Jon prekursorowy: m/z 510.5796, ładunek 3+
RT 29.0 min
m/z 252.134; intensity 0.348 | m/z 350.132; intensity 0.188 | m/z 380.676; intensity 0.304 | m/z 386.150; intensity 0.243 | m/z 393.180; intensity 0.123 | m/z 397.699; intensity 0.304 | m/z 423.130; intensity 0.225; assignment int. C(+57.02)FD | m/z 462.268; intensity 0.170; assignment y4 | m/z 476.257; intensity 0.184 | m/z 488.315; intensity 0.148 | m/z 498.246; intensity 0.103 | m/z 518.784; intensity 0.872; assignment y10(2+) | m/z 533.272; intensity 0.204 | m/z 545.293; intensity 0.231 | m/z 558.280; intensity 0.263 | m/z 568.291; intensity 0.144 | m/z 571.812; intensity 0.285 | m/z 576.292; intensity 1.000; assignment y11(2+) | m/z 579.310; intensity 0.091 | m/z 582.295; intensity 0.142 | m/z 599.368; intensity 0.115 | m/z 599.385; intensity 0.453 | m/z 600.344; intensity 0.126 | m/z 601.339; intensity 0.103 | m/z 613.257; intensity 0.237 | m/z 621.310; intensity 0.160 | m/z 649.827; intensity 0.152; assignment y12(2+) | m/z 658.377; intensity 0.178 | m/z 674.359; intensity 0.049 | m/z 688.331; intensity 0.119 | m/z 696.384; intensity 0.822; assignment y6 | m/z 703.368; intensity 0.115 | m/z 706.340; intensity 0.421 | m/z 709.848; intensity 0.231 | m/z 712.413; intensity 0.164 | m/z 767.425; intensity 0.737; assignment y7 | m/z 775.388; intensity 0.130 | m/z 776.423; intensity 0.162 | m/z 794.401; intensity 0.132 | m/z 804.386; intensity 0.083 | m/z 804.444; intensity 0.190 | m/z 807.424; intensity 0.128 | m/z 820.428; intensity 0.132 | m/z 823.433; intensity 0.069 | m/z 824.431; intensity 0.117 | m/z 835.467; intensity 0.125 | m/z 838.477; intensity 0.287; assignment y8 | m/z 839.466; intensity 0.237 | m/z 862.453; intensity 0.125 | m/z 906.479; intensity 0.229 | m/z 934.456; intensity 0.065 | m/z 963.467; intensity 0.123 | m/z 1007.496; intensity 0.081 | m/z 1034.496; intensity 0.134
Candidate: AC(+57.02)FDPTAAPHMLAK - confident
Molecular formula: C67H104N18O19S2
Share of listed intensity explained: 35%
Bonds covered: 7 of 13
Observed mass: 1528.717 Da

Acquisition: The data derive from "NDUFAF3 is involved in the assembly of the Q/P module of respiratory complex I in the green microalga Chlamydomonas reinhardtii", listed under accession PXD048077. The biological source of the sample is Chlamydomonas reinhardtii. Recorded for this sample: material: purified mitochondria; extract: immunoprecipitation eluate. Enzyme: trypsin. For these measurements the instrument was Q Exactive.